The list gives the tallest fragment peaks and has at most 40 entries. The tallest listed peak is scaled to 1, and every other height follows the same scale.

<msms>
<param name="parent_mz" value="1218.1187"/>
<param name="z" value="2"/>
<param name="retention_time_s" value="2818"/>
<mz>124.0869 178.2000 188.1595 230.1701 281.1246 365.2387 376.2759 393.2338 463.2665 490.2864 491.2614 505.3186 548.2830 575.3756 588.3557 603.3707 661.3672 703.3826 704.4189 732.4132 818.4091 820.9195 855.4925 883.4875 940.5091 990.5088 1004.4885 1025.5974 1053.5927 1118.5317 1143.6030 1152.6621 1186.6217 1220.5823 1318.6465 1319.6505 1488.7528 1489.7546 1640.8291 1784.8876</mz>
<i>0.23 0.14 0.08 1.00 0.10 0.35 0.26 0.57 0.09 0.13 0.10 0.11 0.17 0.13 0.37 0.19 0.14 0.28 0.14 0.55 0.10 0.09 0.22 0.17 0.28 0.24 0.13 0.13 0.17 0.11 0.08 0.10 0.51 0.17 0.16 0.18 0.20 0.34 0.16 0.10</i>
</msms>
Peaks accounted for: y1 +K(tmt) (376.2759), y2 +E (505.3186), b1 +(tmt)-Y (393.2338), b2 +P (490.2864), b3 +I (603.3707), b4 +E (732.4132), b8 (1152.6621), y3-CH4SO (588.3557), y4-CH4SO (703.3826), y5-CH4SO (818.4091), y6-CH4SO (1004.4885), y7-CH4SO (1118.5317), a1 (365.2387), a3 (575.3756), a4 (704.4189), cleaved tag (230.1701)
Matches:
- (tmt)-YPIEHGIITNWDDM(ox)EK(tmt) (prob. 90%)
Mass error: -0.7 ppm | Matched intensity: 52% | Neutral mass: 2434.223 Da

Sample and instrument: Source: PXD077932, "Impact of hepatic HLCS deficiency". The biological material was derived from Mus musculus. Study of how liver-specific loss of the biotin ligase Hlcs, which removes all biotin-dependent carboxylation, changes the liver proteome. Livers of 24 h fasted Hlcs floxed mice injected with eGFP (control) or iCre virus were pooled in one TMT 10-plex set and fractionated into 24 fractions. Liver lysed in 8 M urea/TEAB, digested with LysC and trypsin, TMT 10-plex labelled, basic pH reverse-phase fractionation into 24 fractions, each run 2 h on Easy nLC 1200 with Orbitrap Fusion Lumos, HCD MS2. Sample details: run type: fraction series; material: liver; genotype: Hlcs floxed; time: 24 h fasted; tmt mix: eGFP-injected control and iCre-injected Hlcs liver knockout; fraction: 2. The digesting enzyme was trypsin. Fragmentation: HCD; instrument: Orbitrap Fusion Lumos.